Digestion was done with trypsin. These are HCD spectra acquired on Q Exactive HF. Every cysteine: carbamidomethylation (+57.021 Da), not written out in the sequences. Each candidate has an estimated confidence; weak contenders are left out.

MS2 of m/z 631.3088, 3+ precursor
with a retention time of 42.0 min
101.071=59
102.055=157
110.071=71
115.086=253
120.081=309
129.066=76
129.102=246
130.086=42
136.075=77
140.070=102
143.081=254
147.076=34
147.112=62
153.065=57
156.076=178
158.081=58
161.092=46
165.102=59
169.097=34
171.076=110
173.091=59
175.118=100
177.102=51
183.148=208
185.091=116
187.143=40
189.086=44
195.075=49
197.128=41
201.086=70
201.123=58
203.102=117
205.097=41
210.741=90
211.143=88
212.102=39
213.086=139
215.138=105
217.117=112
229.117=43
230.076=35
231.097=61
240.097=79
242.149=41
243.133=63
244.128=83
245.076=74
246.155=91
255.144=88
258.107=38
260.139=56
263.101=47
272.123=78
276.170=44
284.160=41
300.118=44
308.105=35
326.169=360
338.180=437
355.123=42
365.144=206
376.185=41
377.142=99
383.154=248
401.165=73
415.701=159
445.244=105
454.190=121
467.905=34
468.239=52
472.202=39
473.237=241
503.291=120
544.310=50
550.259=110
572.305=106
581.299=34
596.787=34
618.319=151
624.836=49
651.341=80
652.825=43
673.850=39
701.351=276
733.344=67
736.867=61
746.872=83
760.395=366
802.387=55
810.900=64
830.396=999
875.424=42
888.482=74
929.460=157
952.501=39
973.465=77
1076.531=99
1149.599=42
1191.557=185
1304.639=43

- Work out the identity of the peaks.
  101.071 [Q immonium], 102.055 [E immonium], 115.086 [a_2], 120.081 [F immonium], 136.075 [Y immonium], 143.081 [b_2], 175.118 [y_1], 244.128 [a_3], 272.123 [b_3], 326.169 [LPD internal], 338.180 [y_2], 383.154 [b_4-NH3], 472.202 [QDEV internal], 550.259 [y_4], 624.836 [y_10^2], 746.872 [y_12^2], 760.395 [y_6], 802.387 [y_13-NH3^2], 810.900 [y_13^2], 875.424 [y_14^2], 888.482 [y_7], 1149.599 [y_9]

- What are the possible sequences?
  AAEQDEVNFKPLPDYR (confidence 99%)

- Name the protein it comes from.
  Uncharacterized protein C1orf198-like isoform X1 (LOC116302825, A0A6P8IMN7, Actinia tenebrosa), residues 193 to 208.

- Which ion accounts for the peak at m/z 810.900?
  Ion: y_13^2. m/z: 810.900. Corresponds to the last 13 residues (QDEVNFKPLPDYR), charge 2+.